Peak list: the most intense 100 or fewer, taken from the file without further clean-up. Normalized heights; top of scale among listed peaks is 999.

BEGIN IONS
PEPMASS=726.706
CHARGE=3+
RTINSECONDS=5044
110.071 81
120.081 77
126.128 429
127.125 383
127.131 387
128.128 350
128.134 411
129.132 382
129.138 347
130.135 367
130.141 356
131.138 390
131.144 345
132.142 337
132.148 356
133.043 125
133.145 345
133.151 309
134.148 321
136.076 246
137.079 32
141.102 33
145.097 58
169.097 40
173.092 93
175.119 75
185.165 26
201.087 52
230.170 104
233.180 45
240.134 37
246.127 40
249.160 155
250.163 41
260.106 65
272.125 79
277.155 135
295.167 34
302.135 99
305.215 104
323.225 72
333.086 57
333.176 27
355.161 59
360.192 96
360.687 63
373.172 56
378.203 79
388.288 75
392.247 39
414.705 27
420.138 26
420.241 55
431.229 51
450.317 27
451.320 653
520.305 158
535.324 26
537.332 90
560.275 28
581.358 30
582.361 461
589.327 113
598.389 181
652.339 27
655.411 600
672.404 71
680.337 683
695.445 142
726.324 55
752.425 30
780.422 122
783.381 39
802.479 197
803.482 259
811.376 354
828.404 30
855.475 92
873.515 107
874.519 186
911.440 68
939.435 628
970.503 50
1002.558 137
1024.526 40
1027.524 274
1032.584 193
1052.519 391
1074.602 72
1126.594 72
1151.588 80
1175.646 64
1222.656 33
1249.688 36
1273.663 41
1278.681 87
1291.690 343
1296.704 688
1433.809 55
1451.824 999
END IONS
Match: [+304.2071]-SQC[+57.0215]MQLVGDC[+57.0215]LMK[+304.2071] - high
Mods: a TMTpro tag on the N-terminus, carbamidomethylation on C3, carbamidomethylation on C10 and a TMTpro tag on K13
Intensity explained: 60%
Annotation: b3 (680.34) | y1 (451.32) | b5 (939.44) | y2 (582.36) | tag reporter (126.13) | tag reporter (128.13) | b6 (1052.52) | tag reporter (131.14) | tag reporter (127.13) | tag reporter (127.13) | tag reporter (129.13) | tag reporter (130.14) | tag reporter (132.15) | tag reporter (130.14) | b4 (811.38) | tag reporter (128.13) | tag reporter (129.14) | tag reporter (131.14) | tag reporter (133.15) | tag reporter (132.14) | tag reporter (134.15) | tag reporter (133.15) | y6 (1027.52) | b2 (520.31) | y3 (695.45) | immonium C(cam) (133.04) | whole tag (305.22) | y4 (855.48) | b7 (1151.59) | internal VGD (272.13) | y7 (1126.59) | a5 (911.44) | internal GDC[+57.0215] (333.09) | y5 (970.50) | a6 (1024.53) | b1 (392.25) | a4 (783.38) | y8-NH3 (1222.66) | a3 (652.34) | internal QC[+57.0215]M (420.14)

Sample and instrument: Source organism: Rattus norvegicus. For digestion, trypsin was used. The instrument used was Q Exactive HF.